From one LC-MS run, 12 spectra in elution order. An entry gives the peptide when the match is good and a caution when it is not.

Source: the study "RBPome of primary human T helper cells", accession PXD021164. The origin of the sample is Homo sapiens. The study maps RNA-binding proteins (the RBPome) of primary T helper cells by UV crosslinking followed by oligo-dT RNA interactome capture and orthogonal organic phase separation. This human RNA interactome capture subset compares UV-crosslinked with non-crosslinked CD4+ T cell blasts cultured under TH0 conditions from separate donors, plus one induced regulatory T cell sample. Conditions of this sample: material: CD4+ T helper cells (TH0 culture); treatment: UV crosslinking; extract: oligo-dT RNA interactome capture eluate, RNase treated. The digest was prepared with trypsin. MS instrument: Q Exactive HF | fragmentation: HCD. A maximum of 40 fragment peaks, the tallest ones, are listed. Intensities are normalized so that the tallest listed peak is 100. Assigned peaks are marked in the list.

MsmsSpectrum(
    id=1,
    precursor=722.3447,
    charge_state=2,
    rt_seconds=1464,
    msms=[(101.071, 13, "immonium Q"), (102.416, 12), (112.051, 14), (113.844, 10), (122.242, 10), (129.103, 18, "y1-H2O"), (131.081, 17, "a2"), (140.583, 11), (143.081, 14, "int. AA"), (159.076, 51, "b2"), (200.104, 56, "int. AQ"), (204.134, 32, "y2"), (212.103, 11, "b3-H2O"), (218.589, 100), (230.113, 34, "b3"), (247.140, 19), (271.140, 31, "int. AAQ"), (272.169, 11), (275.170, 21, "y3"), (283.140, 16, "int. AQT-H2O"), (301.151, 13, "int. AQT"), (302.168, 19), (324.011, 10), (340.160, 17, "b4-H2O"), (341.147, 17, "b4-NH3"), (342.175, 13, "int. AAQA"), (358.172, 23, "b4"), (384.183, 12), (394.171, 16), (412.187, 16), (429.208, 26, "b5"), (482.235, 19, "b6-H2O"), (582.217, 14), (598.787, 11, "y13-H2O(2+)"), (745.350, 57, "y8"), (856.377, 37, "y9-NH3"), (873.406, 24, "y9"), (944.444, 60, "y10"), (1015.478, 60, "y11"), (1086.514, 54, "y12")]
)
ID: SAAQAAAQTN[Ammonia-loss]SNAAGK
ID confidence: unlikely
Other possibilities: SAAQAAAQTNSN[Ammonia-loss]AAGK - unlikely
Same sequence; the site is what is uncertain.

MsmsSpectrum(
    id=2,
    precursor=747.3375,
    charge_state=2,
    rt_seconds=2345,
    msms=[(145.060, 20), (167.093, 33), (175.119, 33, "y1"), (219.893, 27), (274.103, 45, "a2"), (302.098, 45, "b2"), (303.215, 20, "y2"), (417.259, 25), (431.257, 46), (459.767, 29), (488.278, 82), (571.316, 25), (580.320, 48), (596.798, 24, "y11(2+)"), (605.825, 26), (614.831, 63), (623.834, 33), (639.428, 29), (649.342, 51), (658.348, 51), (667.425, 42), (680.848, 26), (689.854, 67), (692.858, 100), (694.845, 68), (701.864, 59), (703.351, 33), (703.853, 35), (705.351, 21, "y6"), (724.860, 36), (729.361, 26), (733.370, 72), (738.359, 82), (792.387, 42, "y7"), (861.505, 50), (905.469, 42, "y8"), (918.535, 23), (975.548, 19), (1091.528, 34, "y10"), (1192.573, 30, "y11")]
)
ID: DE[Carbamidomethyl]TGELSSADEKR
ID confidence: possible
Other possibilities: D[Carbamidomethyl]ETGELSSADEKR - unlikely; [Carbamidomethyl]-DETGELSSADEKR - unlikely
Same sequence; the site is what is uncertain.

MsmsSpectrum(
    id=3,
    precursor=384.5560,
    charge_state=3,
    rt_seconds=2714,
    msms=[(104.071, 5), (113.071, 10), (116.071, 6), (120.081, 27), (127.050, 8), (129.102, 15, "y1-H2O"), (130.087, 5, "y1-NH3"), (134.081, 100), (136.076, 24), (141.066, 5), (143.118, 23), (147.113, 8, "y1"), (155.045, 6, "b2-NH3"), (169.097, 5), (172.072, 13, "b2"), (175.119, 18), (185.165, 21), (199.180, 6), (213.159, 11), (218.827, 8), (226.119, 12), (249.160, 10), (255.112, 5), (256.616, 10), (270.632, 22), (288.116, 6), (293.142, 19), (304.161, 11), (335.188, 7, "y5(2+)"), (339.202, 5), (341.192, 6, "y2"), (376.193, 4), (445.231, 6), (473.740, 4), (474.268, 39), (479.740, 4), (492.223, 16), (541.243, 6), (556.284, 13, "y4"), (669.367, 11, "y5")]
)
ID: GNVLVLSQH[Carbamidomethyl]K
ID confidence: possible
Other possibilities: none found

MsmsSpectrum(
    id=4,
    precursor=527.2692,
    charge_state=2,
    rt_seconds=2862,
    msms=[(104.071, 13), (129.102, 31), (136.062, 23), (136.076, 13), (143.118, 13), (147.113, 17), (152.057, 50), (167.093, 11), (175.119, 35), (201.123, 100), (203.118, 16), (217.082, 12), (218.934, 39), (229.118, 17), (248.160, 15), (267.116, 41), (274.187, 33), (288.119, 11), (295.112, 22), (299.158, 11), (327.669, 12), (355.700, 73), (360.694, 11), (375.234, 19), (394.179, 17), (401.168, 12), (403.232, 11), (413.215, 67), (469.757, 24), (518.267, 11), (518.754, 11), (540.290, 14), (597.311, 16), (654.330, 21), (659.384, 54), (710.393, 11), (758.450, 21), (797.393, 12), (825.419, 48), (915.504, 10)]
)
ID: none found

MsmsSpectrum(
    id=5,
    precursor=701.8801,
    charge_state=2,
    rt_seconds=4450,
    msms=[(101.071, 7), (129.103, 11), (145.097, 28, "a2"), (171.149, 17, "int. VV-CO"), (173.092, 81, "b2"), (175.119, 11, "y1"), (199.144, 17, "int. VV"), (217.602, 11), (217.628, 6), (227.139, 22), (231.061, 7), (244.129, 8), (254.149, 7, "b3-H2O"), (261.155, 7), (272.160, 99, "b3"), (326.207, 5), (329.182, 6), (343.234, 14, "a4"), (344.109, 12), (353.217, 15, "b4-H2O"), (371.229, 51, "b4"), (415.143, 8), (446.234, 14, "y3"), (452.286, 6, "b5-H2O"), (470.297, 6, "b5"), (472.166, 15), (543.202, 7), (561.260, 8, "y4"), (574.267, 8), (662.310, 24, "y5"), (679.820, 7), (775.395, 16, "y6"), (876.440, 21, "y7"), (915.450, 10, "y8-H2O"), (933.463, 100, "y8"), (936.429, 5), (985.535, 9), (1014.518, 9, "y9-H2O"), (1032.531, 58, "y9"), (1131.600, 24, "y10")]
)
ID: TAVVVGTITDD[Carbamidomethyl]VR
ID confidence: likely
Other possibilities: none found

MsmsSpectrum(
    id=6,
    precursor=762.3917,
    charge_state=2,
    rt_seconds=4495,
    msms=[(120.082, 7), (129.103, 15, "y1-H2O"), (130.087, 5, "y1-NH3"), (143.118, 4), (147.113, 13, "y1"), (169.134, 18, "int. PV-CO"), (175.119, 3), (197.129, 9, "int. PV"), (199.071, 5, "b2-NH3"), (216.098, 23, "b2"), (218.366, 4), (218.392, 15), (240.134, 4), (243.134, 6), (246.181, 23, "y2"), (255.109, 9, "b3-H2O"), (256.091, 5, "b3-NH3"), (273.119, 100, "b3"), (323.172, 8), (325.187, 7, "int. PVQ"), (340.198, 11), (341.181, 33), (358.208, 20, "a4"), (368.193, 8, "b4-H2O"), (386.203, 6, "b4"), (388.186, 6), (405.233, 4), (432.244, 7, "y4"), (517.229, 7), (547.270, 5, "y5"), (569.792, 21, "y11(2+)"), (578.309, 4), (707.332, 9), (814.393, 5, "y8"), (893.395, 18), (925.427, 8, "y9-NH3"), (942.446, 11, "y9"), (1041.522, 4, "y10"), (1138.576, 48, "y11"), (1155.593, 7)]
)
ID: TNGLPVQN[Ammonia-loss]GIDADVK
ID confidence: likely
Other possibilities: none found

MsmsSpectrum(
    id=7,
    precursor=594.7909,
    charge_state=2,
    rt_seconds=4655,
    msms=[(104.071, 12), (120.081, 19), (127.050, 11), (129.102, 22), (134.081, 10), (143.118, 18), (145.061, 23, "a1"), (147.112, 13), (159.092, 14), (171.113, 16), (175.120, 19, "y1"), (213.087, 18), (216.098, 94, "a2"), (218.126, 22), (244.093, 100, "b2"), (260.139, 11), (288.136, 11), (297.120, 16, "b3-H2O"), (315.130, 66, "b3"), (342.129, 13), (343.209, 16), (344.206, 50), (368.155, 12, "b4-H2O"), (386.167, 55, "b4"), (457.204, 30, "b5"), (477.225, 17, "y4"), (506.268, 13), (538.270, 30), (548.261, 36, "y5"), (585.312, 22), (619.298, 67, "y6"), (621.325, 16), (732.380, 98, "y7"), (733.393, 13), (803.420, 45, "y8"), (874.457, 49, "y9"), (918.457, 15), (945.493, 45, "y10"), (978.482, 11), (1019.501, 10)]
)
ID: D[Carbamidomethyl]AAAALAAMNGR
ID confidence: unlikely
Other possibilities: [Carbamidomethyl]-DAAAALAAMNGR - unlikely
Same sequence; the site is what is uncertain.

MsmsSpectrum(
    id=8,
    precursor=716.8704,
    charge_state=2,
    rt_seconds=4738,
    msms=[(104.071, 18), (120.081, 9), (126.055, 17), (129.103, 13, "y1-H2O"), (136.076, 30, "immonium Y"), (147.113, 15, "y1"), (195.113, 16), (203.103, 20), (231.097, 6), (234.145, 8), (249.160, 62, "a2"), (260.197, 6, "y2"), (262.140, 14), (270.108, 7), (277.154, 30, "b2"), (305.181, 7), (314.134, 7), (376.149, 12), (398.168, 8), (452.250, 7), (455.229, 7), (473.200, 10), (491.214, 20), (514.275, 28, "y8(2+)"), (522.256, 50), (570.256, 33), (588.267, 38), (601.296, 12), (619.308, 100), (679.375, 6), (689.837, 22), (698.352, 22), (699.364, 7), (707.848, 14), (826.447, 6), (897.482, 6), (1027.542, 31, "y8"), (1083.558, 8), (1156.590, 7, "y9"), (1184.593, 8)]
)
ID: LYEPDQLQE[Carbamidomethyl]LK
ID confidence: unlikely
Other possibilities: LYEPD[Carbamidomethyl]QLQELK - unlikely
Same sequence; the site is what is uncertain.

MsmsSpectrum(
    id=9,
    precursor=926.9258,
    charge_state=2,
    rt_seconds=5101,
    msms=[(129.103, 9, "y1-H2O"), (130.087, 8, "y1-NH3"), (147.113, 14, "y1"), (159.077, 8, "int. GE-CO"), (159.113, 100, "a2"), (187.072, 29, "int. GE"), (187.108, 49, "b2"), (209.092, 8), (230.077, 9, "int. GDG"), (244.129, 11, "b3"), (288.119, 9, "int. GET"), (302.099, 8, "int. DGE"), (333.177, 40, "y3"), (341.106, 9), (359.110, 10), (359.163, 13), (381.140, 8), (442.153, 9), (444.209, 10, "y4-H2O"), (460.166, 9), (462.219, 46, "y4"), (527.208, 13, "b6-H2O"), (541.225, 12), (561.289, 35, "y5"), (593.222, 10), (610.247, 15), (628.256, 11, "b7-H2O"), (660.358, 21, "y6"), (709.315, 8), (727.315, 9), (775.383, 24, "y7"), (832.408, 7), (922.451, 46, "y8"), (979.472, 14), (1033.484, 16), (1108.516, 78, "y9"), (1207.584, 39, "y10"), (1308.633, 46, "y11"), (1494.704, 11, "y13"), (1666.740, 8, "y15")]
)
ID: SVGDGETVE[Carbamidomethyl]FDVVEGEK
ID confidence: likely
Other possibilities: SVGDGETVEFD[Carbamidomethyl]VVEGEK - unlikely
Same sequence; the site is what is uncertain.

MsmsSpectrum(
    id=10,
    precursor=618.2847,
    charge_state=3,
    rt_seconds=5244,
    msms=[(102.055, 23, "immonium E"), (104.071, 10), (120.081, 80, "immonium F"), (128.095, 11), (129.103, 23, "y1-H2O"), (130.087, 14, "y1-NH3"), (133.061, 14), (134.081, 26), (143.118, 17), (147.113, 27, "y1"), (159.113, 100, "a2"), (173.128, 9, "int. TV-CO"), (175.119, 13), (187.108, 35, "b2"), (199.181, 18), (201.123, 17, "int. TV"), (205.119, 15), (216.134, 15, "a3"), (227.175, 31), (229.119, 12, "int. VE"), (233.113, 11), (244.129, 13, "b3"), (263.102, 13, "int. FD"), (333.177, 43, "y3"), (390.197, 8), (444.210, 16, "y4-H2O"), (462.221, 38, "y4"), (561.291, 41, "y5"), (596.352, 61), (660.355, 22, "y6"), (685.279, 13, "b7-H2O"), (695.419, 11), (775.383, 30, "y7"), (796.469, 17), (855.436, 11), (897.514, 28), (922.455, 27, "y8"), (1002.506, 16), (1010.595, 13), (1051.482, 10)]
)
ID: SVGDGE[Carbamidomethyl]TVEFDVVEGEK
ID confidence: unlikely
Other possibilities: SVGD[Carbamidomethyl]GETVEFDVVEGEK - unlikely; [Carbamidomethyl]-SVGDGETVEFDVVEGEK - unlikely
Same sequence; the site is what is uncertain.

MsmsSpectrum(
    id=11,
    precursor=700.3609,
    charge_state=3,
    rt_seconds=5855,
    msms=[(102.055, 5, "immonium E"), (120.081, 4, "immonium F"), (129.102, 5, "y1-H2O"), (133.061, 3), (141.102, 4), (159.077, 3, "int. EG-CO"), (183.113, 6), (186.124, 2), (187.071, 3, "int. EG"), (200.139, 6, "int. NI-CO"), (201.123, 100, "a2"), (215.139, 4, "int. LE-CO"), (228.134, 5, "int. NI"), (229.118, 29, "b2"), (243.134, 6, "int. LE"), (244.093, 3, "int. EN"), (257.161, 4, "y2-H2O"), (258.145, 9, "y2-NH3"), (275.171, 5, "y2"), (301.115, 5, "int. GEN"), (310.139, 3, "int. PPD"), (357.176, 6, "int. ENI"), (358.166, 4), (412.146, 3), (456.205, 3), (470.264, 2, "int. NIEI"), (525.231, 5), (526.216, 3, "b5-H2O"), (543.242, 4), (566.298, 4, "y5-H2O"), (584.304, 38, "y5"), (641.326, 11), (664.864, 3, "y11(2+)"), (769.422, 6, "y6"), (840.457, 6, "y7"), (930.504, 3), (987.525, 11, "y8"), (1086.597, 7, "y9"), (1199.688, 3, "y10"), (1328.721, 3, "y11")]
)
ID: DLEGENIEIVFAK[Carbamidomethyl]PPDQK
ID confidence: likely
Other possibilities: DLEGENIEIVFAKPPD[Carbamidomethyl]QK - unlikely
Same sequence; the site is what is uncertain.

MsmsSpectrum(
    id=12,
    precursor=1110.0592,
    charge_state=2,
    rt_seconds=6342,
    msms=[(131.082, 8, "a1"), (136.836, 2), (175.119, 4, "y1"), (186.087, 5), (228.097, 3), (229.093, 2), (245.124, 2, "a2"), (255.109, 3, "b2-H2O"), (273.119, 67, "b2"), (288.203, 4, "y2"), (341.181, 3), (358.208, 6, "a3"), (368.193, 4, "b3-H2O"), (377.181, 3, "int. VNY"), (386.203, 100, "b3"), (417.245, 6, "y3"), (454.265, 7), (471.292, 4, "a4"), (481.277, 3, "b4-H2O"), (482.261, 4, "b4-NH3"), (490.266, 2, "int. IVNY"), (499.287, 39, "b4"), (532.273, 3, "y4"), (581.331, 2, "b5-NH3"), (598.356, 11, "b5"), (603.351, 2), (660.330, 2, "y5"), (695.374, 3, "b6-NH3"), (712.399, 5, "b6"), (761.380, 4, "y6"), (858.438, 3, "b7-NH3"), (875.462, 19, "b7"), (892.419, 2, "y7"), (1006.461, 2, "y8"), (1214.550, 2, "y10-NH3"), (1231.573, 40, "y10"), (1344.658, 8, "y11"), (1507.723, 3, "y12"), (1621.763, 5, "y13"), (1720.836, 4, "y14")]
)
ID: [Carbamidomethyl]-TNLIVNYLPQNMTQDELR
ID confidence: likely
Other possibilities: none found